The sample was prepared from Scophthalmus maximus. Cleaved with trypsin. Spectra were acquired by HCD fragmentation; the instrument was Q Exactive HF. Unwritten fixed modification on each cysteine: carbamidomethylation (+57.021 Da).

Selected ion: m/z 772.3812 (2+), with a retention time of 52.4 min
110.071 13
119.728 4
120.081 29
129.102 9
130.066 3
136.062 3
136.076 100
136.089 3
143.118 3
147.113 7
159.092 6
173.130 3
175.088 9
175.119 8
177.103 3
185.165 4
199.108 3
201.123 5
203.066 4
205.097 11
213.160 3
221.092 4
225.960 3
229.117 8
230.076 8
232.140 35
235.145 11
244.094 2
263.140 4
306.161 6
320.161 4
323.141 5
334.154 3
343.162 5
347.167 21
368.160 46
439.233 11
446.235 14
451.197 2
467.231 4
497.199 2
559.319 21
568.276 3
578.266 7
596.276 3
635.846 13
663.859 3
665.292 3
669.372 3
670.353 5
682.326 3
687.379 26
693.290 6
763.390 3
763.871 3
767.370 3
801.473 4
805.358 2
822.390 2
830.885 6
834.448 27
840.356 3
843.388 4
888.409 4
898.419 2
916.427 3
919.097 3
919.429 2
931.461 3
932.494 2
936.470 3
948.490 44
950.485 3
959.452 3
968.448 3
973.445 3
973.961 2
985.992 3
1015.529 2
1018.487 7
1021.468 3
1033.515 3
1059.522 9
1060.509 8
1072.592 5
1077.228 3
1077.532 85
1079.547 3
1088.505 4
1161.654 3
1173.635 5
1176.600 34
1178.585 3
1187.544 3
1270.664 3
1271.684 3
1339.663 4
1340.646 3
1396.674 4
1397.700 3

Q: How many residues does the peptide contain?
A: It has 13 residues.

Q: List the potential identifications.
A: FGYVENFQLVDGR
Conf.: 99%
Could also be: none found

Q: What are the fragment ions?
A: 120.081 is imm. F | 136.076 is imm. Y | 175.119 is y1 | 177.103 is a2 | 185.165 is internal LV-CO | 201.123 is internal VE-CO | 205.097 is b2 | 213.160 is internal LV | 221.092 is internal GY | 229.117 is internal VE | 232.140 is y2 | 235.145 is internal YV-CO | 244.094 is internal EN | 263.140 is internal YV | 320.161 is internal GYV | 343.162 is internal VEN | 347.167 is y3 | 368.160 is b3 | 439.233 is a4 | 446.235 is y4 | 467.231 is b4 | 559.319 is y5 | 568.276 is a5 | 578.266 is b5-H2O | 596.276 is b5 | 669.372 is y6-H2O | 670.353 is y6-NH3 | 687.379 is y6 | 693.290 is b6-NH3 | 763.871 is precursor-NH3++ | 834.448 is y7 | 840.356 is b7-NH3 | 931.461 is y8-NH3 | 948.490 is y8 | 1059.522 is y9-H2O | 1060.509 is y9-NH3 | 1077.532 is y9 | 1176.600 is y10 | 1339.663 is y11 | 1396.674 is y12

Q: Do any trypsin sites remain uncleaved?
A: Missed cleavages: none.

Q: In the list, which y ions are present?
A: y1, y2, y3, y4, y5, y6, y7, y8, y9, y10, y11 and y12.